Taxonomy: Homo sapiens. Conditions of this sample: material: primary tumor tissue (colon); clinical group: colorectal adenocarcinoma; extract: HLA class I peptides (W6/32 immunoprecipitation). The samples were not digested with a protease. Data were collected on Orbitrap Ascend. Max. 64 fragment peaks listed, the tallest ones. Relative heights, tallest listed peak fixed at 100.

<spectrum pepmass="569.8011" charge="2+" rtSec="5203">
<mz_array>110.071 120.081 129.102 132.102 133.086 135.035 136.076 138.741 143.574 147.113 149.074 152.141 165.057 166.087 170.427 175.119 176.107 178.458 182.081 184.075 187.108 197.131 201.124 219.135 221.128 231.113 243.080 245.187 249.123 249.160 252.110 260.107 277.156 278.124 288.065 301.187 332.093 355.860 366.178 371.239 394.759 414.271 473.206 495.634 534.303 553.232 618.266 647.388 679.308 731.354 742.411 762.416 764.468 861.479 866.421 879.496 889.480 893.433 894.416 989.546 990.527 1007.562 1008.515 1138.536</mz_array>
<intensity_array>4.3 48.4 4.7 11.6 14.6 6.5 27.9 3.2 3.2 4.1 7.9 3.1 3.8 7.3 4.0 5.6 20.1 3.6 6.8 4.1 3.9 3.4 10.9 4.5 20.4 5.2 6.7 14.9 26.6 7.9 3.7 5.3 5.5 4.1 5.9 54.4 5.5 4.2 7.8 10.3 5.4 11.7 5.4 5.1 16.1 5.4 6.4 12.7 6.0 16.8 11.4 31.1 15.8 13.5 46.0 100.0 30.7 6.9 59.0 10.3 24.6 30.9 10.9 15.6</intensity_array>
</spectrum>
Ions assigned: {"y1": 132.102, "y2": 245.187, "y6": 764.468, "y7": 879.496, "y8": 1007.562, "b2": 260.107, "b5": 618.266, "b6": 731.354, "b6(2+)": 366.178, "b7": 894.416, "y7-H2O": 861.479, "y8-H2O": 989.546, "y8-NH3": 990.527, "b2-NH3": 243.080, "a7": 866.421, "Y immonium": 136.076}
Call: MQDSRLYLI (very strong, 99%)
Mods: none
Precursor mass error: +2.1 ppm
Share of listed intensity explained: 44%
Cleavages seen: 7 of 8
Protein match: Cyclin-dependent kinase 1 (CDK1, P06493)
Position in protein: 71-79
Observed mass: 1137.588 Da